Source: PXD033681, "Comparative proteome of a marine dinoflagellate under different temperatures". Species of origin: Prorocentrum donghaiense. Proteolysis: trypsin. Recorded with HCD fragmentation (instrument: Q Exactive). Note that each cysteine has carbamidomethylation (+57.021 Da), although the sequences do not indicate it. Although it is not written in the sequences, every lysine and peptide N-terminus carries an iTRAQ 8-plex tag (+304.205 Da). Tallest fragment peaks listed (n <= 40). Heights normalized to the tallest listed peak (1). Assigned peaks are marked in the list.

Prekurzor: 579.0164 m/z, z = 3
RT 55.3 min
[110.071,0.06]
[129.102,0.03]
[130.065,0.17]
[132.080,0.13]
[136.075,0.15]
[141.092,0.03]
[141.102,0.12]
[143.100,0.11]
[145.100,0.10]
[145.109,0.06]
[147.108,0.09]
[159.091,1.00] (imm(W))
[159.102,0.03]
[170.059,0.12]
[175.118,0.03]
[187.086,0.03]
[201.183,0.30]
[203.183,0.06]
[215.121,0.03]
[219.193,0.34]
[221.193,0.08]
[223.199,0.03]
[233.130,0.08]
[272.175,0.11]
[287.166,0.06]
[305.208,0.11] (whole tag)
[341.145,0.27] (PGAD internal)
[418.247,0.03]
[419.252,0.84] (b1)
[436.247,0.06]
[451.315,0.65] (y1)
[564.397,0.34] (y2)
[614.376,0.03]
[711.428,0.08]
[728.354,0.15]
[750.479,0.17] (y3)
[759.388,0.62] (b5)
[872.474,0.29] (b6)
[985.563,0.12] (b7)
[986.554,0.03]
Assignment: NPGADLLWLK (99%)
Modifications: only the fixed ones
Elemental formula: C67[13C]14H131N19[15N]2O20
Monoisotopic mass: 1734.0290 Da
Bond coverage: 6 of 9
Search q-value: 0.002
Order not shown by the fragments: P2-D5